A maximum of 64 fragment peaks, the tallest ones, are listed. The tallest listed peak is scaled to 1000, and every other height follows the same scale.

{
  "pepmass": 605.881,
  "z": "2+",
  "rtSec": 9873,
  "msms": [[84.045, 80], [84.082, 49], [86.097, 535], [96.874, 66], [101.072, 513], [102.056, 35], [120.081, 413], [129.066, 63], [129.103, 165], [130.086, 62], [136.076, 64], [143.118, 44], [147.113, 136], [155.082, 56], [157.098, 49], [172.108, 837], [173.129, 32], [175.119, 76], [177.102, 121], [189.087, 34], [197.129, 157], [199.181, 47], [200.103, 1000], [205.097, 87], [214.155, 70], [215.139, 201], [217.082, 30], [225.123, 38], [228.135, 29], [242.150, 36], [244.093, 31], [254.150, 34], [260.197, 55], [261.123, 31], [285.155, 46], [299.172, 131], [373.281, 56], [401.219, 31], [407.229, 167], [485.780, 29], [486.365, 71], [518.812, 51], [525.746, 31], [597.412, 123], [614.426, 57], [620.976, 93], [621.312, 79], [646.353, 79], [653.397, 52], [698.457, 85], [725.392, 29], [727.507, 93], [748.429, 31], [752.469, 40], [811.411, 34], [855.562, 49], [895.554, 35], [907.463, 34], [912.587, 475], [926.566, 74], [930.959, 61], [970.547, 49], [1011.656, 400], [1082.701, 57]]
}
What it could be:
* [Carbamidomethyl]-AAVGQLQLLIK [0.80]
Neutral mass: 1209.747 Da
Fragment matches: 200.103 (b2), 172.108 (a2), 86.097 (imm(L/I)), 101.072 (a1), 912.587 (y8), 1011.656 (y9), 129.103 (y1-H2O), 147.113 (y1), 299.172 (b3), 727.507 (y6), 84.045 (imm(Q-NH3)), 486.365 (y4), 214.155 (int QL-CO), 129.066 (b1), 130.086 (y1-NH3), 1082.701 (y10), 614.426 (y5), 373.281 (y3), 260.197 (y2), 157.098 (int VG), 855.562 (y7), 84.082 (imm(K-NH3)), 285.155 (int VGQ), 242.150 (int QL), 895.554 (y8-NH3), 725.392 (b7), 228.135 (int AVG)

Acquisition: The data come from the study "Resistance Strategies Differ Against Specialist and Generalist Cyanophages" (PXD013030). Sample conditions: organism: Synechococcus; treatment: cyanophage infection. The sample was digested using trypsin. Instrument and fragmentation method: Q Exactive, HCD.